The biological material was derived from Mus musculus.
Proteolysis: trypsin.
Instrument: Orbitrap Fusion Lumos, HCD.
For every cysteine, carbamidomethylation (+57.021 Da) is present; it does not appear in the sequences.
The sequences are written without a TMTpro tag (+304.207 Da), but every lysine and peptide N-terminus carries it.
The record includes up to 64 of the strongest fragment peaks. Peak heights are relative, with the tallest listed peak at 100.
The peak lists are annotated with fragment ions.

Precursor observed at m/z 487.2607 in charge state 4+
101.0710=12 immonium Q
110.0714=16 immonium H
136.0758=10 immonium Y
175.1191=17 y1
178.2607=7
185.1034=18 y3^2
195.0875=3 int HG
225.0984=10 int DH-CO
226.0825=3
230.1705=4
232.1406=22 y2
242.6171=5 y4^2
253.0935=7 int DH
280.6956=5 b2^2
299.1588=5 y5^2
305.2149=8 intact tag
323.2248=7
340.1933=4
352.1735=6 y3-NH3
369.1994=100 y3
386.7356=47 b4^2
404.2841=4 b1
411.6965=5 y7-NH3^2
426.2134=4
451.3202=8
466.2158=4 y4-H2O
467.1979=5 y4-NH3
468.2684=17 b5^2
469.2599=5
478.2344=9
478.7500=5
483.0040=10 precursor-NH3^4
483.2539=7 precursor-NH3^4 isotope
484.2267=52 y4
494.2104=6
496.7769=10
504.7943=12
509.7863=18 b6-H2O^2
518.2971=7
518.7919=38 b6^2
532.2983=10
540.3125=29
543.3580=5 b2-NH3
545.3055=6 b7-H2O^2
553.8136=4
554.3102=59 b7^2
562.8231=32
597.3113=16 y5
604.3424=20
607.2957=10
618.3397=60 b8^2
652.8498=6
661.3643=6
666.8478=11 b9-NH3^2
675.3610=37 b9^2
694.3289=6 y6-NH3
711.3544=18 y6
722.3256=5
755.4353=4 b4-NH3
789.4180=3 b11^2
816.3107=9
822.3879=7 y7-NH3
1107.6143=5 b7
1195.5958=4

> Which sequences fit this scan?
VRPDYTAQNLDHGR
Match probability: 0.99

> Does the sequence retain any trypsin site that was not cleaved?
Missed sites: 0.

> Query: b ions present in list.
b1, b2, b4, b5, b6, b7, b8, b9 and b11.

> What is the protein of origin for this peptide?
Small ribosomal subunit protein mS34 (Mrps34, Q9JIK9), residues 100 to 113.